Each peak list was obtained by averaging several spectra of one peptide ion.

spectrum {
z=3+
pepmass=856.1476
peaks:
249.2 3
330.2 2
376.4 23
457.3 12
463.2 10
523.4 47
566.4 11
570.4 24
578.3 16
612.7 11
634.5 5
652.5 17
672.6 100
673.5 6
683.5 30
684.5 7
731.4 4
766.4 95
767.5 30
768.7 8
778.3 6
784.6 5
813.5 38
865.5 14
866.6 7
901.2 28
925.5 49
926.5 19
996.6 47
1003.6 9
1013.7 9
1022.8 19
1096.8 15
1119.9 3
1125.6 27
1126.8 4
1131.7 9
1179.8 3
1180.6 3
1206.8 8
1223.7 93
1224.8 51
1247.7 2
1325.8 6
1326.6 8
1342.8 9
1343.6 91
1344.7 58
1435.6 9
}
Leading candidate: [TMT6plex]-VQLLEIAQVPDEHVNEFK[TMT6plex]
Certainty: 99%
Calculated monoisotopic mass: 2565.4208 Da
Bond coverage: 13 of 17
Peaks accounted for:
  376.4 y1
  523.4 y2
  652.5 y3
  766.4 y4
  865.5 y5
  1131.7 y7
  566.4 y7(2+)
  1343.6 y9
  672.6 y9(2+)
  1119.9 y17(2+)
  457.3 b2
  570.4 b3
  683.5 b4
  925.5 b6
  996.6 b7
  1223.7 b9
  612.7 b9(2+)
  901.2 b14(2+)
  1022.8 b16(2+)
  634.5 y3-H2O
  1326.6 y9-NH3
  1013.7 b16-H2O(2+)
  684.5 b4+i
  767.5 y4+i
  866.6 y5+i
  926.5 b6+i
  1224.8 b9+i
  1344.7 y9+i

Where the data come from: Source organism: Zea mays. Spectra were acquired by CID fragmentation. Expect fragment mass errors of up to 0.5 m/z.